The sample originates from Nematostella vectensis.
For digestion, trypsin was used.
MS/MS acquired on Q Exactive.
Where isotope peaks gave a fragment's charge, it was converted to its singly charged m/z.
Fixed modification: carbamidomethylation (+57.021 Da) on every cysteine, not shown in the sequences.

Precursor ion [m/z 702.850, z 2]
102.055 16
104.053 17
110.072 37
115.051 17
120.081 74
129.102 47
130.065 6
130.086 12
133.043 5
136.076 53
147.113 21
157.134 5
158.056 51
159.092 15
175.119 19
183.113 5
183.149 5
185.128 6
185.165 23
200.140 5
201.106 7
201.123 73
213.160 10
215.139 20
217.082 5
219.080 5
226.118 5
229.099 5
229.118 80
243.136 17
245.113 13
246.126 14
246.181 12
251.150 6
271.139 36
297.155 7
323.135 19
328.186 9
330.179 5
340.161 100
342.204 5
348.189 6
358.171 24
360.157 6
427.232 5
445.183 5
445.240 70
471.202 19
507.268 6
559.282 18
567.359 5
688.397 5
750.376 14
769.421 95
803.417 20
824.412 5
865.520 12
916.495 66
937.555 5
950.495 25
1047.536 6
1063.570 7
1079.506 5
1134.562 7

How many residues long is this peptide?
13 amino acid residues.

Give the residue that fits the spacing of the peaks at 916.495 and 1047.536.
A residue mass of 131.040, that of methionine (M), matches the observed gap of 131.041.

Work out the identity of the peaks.
147.113 [y1 +K], 348.189 [y4 +GGS], 445.240 [y5 +P], 559.282 [y6 +N], 769.421 [y8 +PL], 916.495 [y9 +F], 1047.536 [y10 +M], 1134.562 [y11 +S], 158.056 [b1 +[Carbamyl]-N], 271.139 [b2 +L], 358.171 [b3 +S], 129.102 [y1-H2O], 130.086 [y1-NH3], 427.232 [y5-H2O], 340.161 [b3-H2O], 471.202 [b4-H2O], 330.179 [a3], 115.051 [int. GG], 183.113 [int. LS-H2O], 201.123 [int. LS], 219.080 [int. SM], 104.053 [imm(M)], 120.081 [imm(F)]

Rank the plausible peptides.
[Carbamyl]-NLSMFPLNPGGSK
Estimated probability: 90%

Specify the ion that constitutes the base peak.
Peak m/z 340.161 -> b3-H2O: the first 3 residues (NLS), charge 1+ after loss of water.

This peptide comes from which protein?
Arginine kinase 1 (NEMVEDRAFT_v1g79604, A7RER2), residues 154 to 166.